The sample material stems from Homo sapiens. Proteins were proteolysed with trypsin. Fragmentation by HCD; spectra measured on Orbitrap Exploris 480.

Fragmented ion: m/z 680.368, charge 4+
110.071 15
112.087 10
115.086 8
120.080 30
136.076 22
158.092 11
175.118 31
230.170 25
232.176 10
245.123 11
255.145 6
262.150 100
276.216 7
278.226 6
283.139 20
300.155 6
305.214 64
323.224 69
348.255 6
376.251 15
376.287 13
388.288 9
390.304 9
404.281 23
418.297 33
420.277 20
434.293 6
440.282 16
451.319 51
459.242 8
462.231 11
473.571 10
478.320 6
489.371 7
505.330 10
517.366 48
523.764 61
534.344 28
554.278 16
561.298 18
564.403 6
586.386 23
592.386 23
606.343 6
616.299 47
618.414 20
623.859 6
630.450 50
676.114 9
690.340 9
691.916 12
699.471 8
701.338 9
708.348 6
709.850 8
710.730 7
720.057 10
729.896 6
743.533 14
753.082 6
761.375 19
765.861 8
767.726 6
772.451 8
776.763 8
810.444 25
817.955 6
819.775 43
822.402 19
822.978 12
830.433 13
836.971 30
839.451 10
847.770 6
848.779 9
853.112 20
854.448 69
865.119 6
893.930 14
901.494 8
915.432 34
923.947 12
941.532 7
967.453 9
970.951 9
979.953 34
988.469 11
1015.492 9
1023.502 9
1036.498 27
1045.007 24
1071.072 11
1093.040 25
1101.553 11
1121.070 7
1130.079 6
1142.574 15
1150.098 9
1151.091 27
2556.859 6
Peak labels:
112.087 immonium R-NH3
158.092 y(1)-NH3
175.118 y(1)
245.123 y(2)-NH3
262.150 y(2)
300.155 LEG internal
305.214 cleaved tag
390.304 a(1)
418.297 b(1)
459.242 y(8)²⁺
462.231 y(4)
473.571 y(12)³⁺
489.371 a(2)
517.366 b(2)
523.764 y(9)²⁺
554.278 y(14)³⁺
561.298 y(5)
616.299 y(16)³⁺
630.450 b(3)
676.114 p-NH3⁴⁺
690.340 y(6)
701.338 y(12)-NH3²⁺
709.850 y(12)²⁺
720.057 b(16)³⁺
743.533 b(4)
753.082 b(17)³⁺
761.375 y(7)
765.861 y(13)-NH3²⁺
767.726 y(20)³⁺
772.451 b(11)²⁺
776.763 b(18)³⁺
819.775 b(19)³⁺
822.402 y(14)-NH3²⁺
836.971 b(12)²⁺
848.779 b(20)³⁺
901.494 b(13)²⁺
915.432 y(16)-NH3²⁺
923.947 y(16)²⁺
979.953 y(17)-NH3²⁺
988.469 y(17)²⁺
1036.498 y(18)-NH3²⁺
1045.007 y(18)²⁺
1071.072 b(16)-NH3²⁺
1093.040 y(19)-NH3²⁺
1101.553 y(19)²⁺
1142.574 y(20)-NH3²⁺
1151.091 y(20)²⁺
Interpretation: (+304.21)-LVILEGELERSEERAEVAESR
Confidence: high
Formula: C109[13C]7H197N31[15N]2O41
Theoretical neutral mass: 2717.4520 Da
Matched intensity: 56%
Cleavages seen: 17 of 20
Measured neutral mass: 2717.443 Da
Order not shown by the fragments: G6-E7, L8-E9, R10-S11